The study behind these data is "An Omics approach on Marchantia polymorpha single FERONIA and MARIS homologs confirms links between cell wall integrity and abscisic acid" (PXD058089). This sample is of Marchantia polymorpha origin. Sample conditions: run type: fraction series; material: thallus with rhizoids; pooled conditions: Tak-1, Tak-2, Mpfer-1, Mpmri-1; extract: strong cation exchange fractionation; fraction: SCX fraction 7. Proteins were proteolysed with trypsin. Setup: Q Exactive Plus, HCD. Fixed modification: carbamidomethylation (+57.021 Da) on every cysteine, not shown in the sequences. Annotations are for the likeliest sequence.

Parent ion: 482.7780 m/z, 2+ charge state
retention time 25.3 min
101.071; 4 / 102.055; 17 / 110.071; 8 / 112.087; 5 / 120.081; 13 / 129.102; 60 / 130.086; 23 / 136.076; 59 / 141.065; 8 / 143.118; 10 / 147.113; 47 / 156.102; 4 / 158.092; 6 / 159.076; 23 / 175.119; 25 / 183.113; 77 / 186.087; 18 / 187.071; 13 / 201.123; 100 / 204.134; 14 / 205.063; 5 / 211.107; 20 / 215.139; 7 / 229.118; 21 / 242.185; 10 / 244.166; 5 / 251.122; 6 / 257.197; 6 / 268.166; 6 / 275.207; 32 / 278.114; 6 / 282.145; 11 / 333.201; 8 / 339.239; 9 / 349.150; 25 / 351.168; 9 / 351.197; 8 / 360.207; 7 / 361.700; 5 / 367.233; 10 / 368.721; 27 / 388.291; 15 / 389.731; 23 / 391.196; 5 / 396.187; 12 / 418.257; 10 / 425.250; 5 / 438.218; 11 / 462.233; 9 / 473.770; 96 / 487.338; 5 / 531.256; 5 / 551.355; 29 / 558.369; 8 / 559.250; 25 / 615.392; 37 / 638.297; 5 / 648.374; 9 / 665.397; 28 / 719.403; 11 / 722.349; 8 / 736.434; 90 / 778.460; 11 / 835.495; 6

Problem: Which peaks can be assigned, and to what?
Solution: 147.113 [y_1], 275.207 [y_2], 388.291 [y_3], 551.355 [y_4], 665.397 [y_5], 333.201 [y_5++], 736.434 [y_6], 368.721 [y_6++], 835.495 [y_7], 418.257 [y_7++], 229.118 [b_2], 129.102 [y_1-H2O], 130.086 [y_1-NH3], 257.197 [y_2-H2O], 648.374 [y_5-NH3], 719.403 [y_6-NH3], 360.207 [y_6-NH3++], 211.107 [b_2-H2O], 282.145 [b_3-H2O], 396.187 [b_4-H2O], 559.250 [b_5-H2O], 102.055 [a_1], 201.123 [a_2], 473.770 [precursor-H2O++], 158.092 [int AN-CO], 186.087 [int AN], 242.185 [int LK], 278.114 [int NY], 349.150 [int ANY], 391.196 [int NYL], 462.233 [int ANYL], 136.076 [immonium Y]

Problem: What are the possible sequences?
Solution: EVANYLKK (confidence 99%)
Likely co-fragmented peptide: DAYGAALRK (2+), giving 187.071 [b_2], 487.338 [y_4], 558.369 [y_5], 615.392 [y_6], 778.460 [y_7]